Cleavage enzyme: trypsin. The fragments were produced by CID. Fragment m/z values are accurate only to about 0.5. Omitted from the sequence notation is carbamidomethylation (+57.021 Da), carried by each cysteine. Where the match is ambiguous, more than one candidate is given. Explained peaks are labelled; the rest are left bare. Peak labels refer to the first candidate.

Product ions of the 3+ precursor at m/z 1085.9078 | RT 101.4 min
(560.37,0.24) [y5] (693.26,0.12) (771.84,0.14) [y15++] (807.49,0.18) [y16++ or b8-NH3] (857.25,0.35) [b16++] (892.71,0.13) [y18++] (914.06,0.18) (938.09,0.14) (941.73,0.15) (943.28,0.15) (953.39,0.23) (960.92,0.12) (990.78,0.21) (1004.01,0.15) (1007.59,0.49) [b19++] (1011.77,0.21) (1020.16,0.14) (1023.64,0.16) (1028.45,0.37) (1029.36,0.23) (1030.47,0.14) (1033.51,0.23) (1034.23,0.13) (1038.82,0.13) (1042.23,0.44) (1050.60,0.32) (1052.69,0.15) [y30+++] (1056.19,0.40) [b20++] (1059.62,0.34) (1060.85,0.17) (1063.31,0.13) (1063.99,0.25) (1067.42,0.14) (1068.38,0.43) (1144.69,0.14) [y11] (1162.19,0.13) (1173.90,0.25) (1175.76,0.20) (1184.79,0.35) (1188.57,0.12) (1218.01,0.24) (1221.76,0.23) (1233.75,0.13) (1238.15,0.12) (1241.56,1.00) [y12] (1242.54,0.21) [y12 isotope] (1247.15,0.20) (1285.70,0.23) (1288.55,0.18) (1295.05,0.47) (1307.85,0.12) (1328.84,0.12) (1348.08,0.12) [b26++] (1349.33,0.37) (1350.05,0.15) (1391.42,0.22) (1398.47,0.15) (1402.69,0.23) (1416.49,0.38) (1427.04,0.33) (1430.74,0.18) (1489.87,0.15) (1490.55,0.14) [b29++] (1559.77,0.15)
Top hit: VDPQLVDGHLSYFLGAIGMPGLTSLIGVQEK picked at isotope +1
Match probability: 30%
Close rivals: other (confidence 70%)
Measured neutral mass: 3254.702 Da (M+1 peak)